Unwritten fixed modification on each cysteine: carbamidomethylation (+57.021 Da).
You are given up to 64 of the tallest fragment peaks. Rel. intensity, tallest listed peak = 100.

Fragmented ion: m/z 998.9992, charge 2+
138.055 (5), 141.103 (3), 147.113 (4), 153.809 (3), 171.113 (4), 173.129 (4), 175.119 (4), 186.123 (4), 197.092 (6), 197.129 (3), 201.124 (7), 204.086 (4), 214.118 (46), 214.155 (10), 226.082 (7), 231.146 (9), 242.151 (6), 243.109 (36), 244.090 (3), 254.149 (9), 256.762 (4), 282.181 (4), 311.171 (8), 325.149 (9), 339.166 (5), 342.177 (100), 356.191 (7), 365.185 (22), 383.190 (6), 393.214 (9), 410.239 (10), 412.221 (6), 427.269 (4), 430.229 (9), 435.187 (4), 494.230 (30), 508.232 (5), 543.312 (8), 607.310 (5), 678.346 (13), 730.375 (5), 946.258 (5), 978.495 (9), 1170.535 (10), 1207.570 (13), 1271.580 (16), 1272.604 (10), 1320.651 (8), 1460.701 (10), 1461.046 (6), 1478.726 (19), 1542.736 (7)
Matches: {"VNQIGTLTETFDAIEM(ox)AK": 0.99}
Molecular formula: C86H141N21O31S
Monoisotopic mass: 1995.9823 Da
Precursor mass error: +0.8 ppm
Explained intensity: 65%
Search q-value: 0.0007
Fragment ions:
* 147.113 = y1
* 171.113 = int(IG)
* 186.123 = a2
* 197.092 = b2-NH3
* 201.124 = y2-NH3
* 214.118 = b2
* 214.155 = int(QI-CO)
* 242.151 = int(QI)
* 243.109 = int(NQ)
* 325.149 = b3-NH3
* 342.177 = b3
* 356.191 = int(NQI)
* 365.185 = y3
* 430.229 = y4-CH4SO
* 435.187 = int(TFDA)
* 494.230 = y4
* 543.312 = y5-CH4SO
* 607.310 = y5
* 678.346 = y6
* 1170.535 = y10
* 1271.580 = y11
* 1542.736 = y14

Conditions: The sample: organism: Bacillus sp. The sample was digested using trypsin.